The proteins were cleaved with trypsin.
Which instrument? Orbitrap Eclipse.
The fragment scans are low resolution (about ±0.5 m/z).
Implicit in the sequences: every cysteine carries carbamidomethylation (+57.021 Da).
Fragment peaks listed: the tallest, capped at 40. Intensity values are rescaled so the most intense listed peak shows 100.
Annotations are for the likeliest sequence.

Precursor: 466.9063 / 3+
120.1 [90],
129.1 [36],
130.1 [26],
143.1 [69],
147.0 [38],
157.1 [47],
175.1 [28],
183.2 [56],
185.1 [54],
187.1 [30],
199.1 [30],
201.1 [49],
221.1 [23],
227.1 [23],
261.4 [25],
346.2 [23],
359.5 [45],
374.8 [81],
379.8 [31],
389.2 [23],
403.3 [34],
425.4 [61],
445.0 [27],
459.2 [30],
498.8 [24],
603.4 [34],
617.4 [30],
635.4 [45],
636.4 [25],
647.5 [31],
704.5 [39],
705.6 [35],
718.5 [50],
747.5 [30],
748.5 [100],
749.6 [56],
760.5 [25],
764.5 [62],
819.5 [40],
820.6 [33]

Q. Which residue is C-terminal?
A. K (lysine).

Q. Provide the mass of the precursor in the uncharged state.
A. 1397.697 Da; that is (m/z − 1.00728) times 3.

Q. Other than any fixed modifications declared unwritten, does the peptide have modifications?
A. The answer is no.

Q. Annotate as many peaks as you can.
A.
* 120.1 = imm F
* 129.1 = y1-H2O
* 147.0 = y1
* 227.1 = b2-H2O
* 374.8 = y7 2+ or b7 2+
* 403.3 = b4
* 425.4 = y8 2+
* 498.8 = y9 2+
* 635.4 = y12 2+
* 748.5 = y7 or b7

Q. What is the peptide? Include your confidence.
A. EDGTFTPRPPGPK
Estimated probability: 99%

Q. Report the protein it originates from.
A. RNA recognition motif-containing protein (TGME49_309800, A0A125YM05), residues 201 to 213.

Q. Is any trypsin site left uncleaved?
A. None.

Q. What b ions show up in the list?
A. b4.